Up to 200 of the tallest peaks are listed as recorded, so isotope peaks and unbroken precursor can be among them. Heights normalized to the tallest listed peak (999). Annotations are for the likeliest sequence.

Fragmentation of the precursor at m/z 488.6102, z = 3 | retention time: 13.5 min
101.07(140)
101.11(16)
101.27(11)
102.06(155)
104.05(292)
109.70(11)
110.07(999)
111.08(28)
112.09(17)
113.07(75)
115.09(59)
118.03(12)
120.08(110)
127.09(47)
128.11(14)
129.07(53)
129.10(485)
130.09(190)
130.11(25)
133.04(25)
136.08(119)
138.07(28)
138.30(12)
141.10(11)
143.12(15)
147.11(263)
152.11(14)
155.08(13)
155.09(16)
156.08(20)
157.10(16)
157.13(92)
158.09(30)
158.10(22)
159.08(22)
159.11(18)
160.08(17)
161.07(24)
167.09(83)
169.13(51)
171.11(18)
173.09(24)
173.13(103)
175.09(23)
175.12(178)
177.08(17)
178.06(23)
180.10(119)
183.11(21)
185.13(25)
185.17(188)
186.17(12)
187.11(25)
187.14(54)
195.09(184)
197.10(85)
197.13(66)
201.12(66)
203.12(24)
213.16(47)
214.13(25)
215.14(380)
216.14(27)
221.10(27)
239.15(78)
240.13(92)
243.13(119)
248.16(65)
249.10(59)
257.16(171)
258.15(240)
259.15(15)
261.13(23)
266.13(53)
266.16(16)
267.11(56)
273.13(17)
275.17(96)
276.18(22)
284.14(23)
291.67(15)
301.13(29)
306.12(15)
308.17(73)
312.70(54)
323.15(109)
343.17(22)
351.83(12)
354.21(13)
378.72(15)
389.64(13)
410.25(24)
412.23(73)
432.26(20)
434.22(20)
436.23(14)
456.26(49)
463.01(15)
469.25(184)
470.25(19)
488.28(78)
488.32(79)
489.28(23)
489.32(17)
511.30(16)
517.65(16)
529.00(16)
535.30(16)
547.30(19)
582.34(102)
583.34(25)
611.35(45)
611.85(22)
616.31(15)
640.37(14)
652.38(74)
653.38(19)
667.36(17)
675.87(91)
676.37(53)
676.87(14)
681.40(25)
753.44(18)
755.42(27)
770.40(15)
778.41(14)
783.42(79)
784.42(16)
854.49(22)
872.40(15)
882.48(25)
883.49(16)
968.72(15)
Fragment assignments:
* 147.11 = y1
* 275.17 = y2
* 412.23 = y3
* 469.25 = y4
* 582.34 = y5
* 291.67 = y5^2
* 681.40 = y6
* 611.35 = y11^2
* 675.87 = y12^2
* 243.13 = b2
* 456.26 = b4
* 652.38 = b6
* 783.42 = b7
* 882.48 = b8
* 129.10 = y1-18
* 130.09 = y1-17
* 257.16 = y2-18
* 258.15 = y2-17
* 667.36 = y12-17^2
* 535.30 = b5-18
* 215.14 = a2
* 755.42 = a7
* 854.49 = a8
* 143.12 = internal-IG-28
* 167.09 = internal-GH-28
* 169.13 = internal-PV-28
* 171.11 = internal-IG
* 185.17 = internal-VI-28
* 195.09 = internal-GH
* 197.13 = internal-PV
* 213.16 = internal-VI
* 214.13 = internal-GR
* 266.13 = internal-HQ
* 308.17 = internal-IGH
* 323.15 = internal-GHQ
* 343.17 = internal-EGR
* 410.25 = internal-GRPV
* 436.23 = internal-IGHQ
* 101.07 = immonium Q
* 101.11 = immonium K
* 102.06 = immonium E
* 104.05 = immonium M
* 110.07 = immonium H
* 112.09 = immonium R-17
* 111.08 = immonium H iso1
* 130.11 = y1-18 iso1
* 186.17 = internal-VI-28 iso1
* 216.14 = a2 iso1
* 259.15 = y2-17 iso1
* 276.18 = y2 iso1
* 470.25 = y4 iso1
* 583.34 = y5 iso1
* 611.85 = y11^2 iso1
* 653.38 = b6 iso1
* 676.37 = y12^2 iso1
* 676.87 = y12^2 iso2
* 784.42 = b7 iso1
* 883.49 = b8 iso1
Leading candidate: LEGRPVMVIGHQK - 99%
PTMs: none | Calculated mass: 1462.8079 Da | Share of listed intensity explained: 68% | Source protein: Acetyl-coenzyme A carboxylase carboxyl transferase subunit alpha (accA, A0ABR9Z1X1) | Location: 108-120 | Organism: Vibrio anguillarum | Observed mass: 1462.809 Da | Order taken from the database: G3-R4, P5-V6

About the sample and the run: The sample analysed here came from Vibrio anguillarum. The digest was prepared with trypsin. Precursors were fragmented using HCD; instrument: Q Exactive.